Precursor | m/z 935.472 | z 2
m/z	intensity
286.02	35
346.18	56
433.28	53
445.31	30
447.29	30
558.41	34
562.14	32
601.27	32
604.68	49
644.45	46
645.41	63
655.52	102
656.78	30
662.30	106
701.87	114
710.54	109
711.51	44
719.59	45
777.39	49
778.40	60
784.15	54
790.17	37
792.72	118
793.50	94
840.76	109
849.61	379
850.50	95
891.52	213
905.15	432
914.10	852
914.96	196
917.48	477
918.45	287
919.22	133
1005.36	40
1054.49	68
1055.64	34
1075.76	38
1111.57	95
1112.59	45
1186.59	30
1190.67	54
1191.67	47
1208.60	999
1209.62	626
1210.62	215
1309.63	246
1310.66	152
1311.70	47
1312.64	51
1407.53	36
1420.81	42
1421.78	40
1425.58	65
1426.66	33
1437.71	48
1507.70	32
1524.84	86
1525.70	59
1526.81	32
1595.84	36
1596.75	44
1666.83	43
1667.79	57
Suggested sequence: (carb)-ELFQTPGHTEELVAAGK
Probability: 80%
Peaks accounted for:
286.02	35	b2
346.18	56	y4
433.28	53	b3
445.31	30	y5
447.29	30	?
558.41	34	y6
562.14	32	?
601.27	32	?
604.68	49	?
644.45	46	?
645.41	63	b5-NH3
655.52	102	y13 2+
656.78	30	b11 2+
662.30	106	b5
701.87	114	?
710.54	109	y14-H2O 2+
711.51	44	?
719.59	45	y14 2+
777.39	49	?
778.40	60	?
784.15	54	?
790.17	37	?
792.72	118	y15 2+
793.50	94	?
840.76	109	?
849.61	379	y16 2+
850.50	95	?
891.52	213	?
905.15	432	?
914.10	852	?
914.96	196	?
917.48	477	y9
918.45	287	y9 M+1
919.22	133	?
1005.36	40	?
1054.49	68	?
1055.64	34	?
1075.76	38	?
1111.57	95	y11
1112.59	45	y11 M+1
1186.59	30	?
1190.67	54	y12-H2O
1191.67	47	?
1208.60	999	y12
1209.62	626	y12 M+1
1210.62	215	?
1309.63	246	y13
1310.66	152	y13 M+1
1311.70	47	?
1312.64	51	b11
1407.53	36	?
1420.81	42	?
1421.78	40	?
1425.58	65	b12
1426.66	33	b12 M+1
1437.71	48	y14
1507.70	32	b13-NH3
1524.84	86	b13
1525.70	59	b13 M+1
1526.81	32	?
1595.84	36	b14
1596.75	44	b14 M+1
1666.83	43	b15
1667.79	57	?

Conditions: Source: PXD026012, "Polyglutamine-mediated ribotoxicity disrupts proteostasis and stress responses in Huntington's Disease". Species listed for the study: Homo sapiens and Mus musculus. Conditions of this sample: method: CID, ion trap MS/MS peak list (MaxQuant). Proteolysis was carried out with trypsin. Fragment tolerance: 0.5 m/z.